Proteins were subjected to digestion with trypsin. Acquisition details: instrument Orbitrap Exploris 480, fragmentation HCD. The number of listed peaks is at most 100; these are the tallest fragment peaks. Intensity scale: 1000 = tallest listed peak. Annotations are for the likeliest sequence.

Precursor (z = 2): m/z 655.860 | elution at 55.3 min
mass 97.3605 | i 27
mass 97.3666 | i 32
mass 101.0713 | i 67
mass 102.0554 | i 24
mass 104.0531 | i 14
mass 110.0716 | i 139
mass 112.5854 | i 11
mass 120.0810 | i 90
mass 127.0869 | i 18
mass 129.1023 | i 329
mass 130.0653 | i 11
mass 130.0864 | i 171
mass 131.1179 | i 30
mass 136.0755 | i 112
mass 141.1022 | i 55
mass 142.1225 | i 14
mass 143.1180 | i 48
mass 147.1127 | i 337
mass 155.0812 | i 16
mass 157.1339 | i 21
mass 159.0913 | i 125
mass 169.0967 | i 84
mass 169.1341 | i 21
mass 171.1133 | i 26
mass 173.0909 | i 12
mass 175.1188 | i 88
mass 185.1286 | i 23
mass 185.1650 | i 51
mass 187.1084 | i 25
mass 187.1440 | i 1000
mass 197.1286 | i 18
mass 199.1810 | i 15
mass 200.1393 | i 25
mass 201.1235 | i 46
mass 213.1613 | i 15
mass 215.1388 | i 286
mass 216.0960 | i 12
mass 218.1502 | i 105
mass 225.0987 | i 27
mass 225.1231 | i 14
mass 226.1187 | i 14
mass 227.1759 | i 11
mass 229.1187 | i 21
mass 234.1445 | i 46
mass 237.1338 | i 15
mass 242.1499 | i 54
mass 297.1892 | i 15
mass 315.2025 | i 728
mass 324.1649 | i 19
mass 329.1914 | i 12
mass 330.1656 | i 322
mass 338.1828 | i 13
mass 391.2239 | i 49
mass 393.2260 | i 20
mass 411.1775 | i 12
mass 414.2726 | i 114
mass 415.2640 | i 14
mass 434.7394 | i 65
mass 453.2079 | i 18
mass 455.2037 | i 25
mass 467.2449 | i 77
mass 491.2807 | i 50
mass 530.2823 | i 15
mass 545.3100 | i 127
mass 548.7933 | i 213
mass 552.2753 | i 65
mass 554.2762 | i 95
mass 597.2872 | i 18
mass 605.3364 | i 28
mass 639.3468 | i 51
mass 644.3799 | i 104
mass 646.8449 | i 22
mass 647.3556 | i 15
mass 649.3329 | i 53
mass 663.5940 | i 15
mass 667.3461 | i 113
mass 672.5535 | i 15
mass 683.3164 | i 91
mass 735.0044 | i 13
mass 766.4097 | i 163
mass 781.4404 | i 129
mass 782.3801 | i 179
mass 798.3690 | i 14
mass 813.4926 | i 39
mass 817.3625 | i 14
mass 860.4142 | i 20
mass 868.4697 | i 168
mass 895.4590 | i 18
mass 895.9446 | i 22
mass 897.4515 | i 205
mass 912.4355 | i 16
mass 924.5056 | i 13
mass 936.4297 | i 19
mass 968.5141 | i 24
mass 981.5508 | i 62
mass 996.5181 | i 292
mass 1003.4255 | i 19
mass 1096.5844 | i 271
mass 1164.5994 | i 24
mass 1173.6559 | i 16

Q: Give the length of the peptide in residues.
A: 12 residues.

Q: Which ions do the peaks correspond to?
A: 147.11 (y1 +K); 218.15 (y2 +A); 315.20 (y3 +P); 414.27 (y4 +V); 545.31 (y5 +M); 644.38 (y6 +V); 781.44 (y7 +H); 391.22 (y7^2+); 868.47 (y8 +S); 434.74 (y8^2+); 981.55 (y9 +L); 491.28 (y9^2+); 1096.58 (y10 +D); 548.79 (y10^2+); 605.34 (y11^2+ +I); 215.14 (b2 +TI); 330.17 (b3 +D); 530.28 (b5 +LS); 667.35 (b6 +H); 766.41 (b7 +V); 897.45 (b8 +M); 996.52 (b9 +V); 1164.60 (b11 +PA); 129.10 (y1-H2O); 130.09 (y1-NH3); 200.14 (y2-H2O); 201.12 (y2-NH3); 197.13 (b2-H2O); 649.33 (b6-H2O); 187.14 (a2); 639.35 (a6); 141.10 (PA-CO internal); 169.10 (PA internal); 225.10 (SH internal); 229.12 (ID internal); 237.13 (HV internal); 324.16 (SHV internal); 338.18 (LSH internal); 453.21 (DLSH internal); 455.20 (SHVM internal); 467.24 (HVMV internal); 104.05 (Imm-M); 110.07 (Imm-H)

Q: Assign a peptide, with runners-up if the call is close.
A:
#1 TIDLSHVMVPAK | 99%

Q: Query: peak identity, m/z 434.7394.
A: The annotation at m/z 434.7394 is y8^2+, which stands for the last 8 residues (SHVMVPAK), charge 2+.

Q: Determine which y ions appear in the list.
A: y1, y2, y3, y4, y5, y6, y7, y8, y9, y10 and y11.

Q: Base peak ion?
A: That peak, m/z 187.1440, is a2: the first 2 residues (TI), charge 1+, minus CO.